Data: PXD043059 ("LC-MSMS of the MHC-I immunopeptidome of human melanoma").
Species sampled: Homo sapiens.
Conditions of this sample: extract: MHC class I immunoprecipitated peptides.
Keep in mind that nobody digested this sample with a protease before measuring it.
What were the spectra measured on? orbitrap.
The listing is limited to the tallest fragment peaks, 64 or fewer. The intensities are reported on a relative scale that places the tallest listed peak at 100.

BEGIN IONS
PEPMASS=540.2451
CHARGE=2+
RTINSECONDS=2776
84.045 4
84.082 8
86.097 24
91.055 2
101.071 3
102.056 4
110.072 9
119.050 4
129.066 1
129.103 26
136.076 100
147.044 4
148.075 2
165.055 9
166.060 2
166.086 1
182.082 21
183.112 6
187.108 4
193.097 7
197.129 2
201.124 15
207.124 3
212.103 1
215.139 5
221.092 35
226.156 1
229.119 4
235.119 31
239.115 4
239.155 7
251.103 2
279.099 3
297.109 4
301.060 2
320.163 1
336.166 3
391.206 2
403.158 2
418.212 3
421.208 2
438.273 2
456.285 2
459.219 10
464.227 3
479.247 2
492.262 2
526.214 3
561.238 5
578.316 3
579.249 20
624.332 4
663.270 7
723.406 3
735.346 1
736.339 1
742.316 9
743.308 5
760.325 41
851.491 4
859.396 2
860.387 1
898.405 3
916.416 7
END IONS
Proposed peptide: YGVPHTQDY
Reliability: 99%
PTMs: none | Molecular formula: C49H66N12O16 | Theoretical neutral mass: 1078.4720 Da | Precursor error: +3.4 ppm | Explained intensity: 63% | Bond coverage: 7 of 8 | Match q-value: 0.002 | From protein: RNA binding protein fox-1 homolog 2 (RBFOX2, O43251) | Protein positions: 52-60 | Neutral mass: 1078.476 Da
Peak assignments:
mz,ion
84.045,immonium Q-NH3
101.071,immonium Q
110.072,immonium H
136.076,immonium Y
182.082,y1
193.097,a2
197.129,internal VP
207.124,internal PH-CO
221.092,b2
235.119,internal PH
239.115,internal HT
279.099,y2-H2O
297.109,y2
320.163,b3
336.166,internal PHT
391.206,internal GVPH
464.227,internal PHTQ
526.214,y4
579.249,internal PHTQD
663.270,y5
742.316,y6-H2O
760.325,y6
859.396,y7
898.405,b8
916.416,y8